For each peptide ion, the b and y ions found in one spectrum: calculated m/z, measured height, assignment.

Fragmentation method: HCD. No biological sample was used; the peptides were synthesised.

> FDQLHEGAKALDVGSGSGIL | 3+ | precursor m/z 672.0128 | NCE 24
132.102/400 [y1+];
245.186/60 [y2+];
391.161/20 [b3+];
504.245/20 [b4+];
549.272/20 [b10++];
590.314/10 [y7+];
605.814/30 [b11++];
641.304/30 [b5+];
663.328/70 [b12++];
712.862/60 [b13++];
741.373/60 [b14++];
770.347/30 [b6+];
784.889/60 [b15++];
804.410/30 [y9+];
813.400/60 [b16++];
856.916/100 [b17++];
885.426/1000 [b18++];
898.405/40 [b8+];
933.981/30 [y19++];
941.968/330 [b19++];
1210.621/20 [b11+];
1325.648/10 [b12+]

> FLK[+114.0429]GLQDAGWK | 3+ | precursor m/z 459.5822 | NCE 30
147.113/270 [y1+];
231.129/30 [y4++];
252.152/30 [b3++];
261.160/280 [b2+];
288.642/20 [y5++];
333.192/210 [y2+];
337.205/60 [b5++];
352.672/30 [y6++];
390.214/470 [y3+];
401.235/20 [b6++];
458.748/20 [b7++];
461.251/640 [y4+];
503.298/150 [b3+];
522.777/10 [b9++];
558.793/310 [y9++];
560.319/100 [b4+];
576.278/1000 [y5+];
615.336/60 [y10++];
673.403/160 [b5+];
704.336/310 [y6+];
817.420/70 [y7+];
874.442/260 [y8+];
916.489/20 [b7+]

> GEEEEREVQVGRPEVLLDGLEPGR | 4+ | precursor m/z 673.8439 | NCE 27
165.100/50 [y3++];
175.119/70 [y1+];
187.071/130 [b2+];
232.140/30 [y2+];
286.164/30 [y5++];
314.674/30 [y6++];
316.114/20 [b3+];
329.193/810 [y3+];
372.188/30 [y7++];
428.730/40 [y8++];
430.175/20 [b7++];
458.236/520 [y4+];
479.709/30 [b8++];
542.257/20 [b14+++];
543.739/60 [b9++];
571.320/160 [y5+];
575.280/30 [b15+++];
593.273/10 [b10++];
628.341/440 [y6+];
689.011/10 [b18+++];
699.834/30 [b12++];
707.059/10 [y19+++];
708.019/20 [b19+++];
743.368/620 [y7+];
750.073/30 [y20+++];
754.415/80 [y14++];
793.087/80 [y21+++];
803.949/80 [y15++];
812.882/160 [b14++];
836.101/180 [y22+++];
856.452/120 [y8+];
859.343/50 [b7+];
862.416/610 [b15++];
867.979/90 [y16++];
918.958/1000 [b16++];
958.411/40 [b8+];
975.500/220 [b17++];
1033.013/140 [b18++];
1061.524/470 [b19++];
1086.470/30 [b9+];
1118.066/60 [b20++];
1182.588/10 [b21++]